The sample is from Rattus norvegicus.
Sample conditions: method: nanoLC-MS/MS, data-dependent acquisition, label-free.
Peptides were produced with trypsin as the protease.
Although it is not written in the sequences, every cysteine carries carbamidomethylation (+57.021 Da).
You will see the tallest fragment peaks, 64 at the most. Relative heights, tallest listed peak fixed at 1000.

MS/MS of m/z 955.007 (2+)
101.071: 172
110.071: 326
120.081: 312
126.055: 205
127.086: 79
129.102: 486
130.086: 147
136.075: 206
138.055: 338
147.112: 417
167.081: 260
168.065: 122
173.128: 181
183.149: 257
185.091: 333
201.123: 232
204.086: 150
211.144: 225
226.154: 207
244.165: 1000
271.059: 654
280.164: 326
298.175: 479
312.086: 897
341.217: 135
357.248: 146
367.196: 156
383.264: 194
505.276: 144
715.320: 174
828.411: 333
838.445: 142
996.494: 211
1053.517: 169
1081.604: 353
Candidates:
- LPSLSSQDPAGPSLAMLPK, 90%
Molecular formula: C84H141N21O27S
Matched intensity: 48%
Bonds covered: 8 of 18
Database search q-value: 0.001
Protein match: Inter alpha-trypsin inhibitor, heavy chain 4 (Itih4, F7EYF5)
Position in protein: 703-721
Specificity: one end was not made by the enzyme
Order not shown by the fragments: L1-P2, L4-D8, P9-A10, P12-M16
What each peak is:
m/z 101.071: immonium Q
m/z 129.102: y1-18
m/z 130.086: y1-17
m/z 147.112: y1
m/z 183.149: a2
m/z 211.144: b2
m/z 226.154: y2-18
m/z 244.165: y2
m/z 280.164: b3-18
m/z 298.175: b3
m/z 357.248: y3
m/z 828.411: b8
m/z 996.494: b10
m/z 1053.517: b11
m/z 1081.604: y11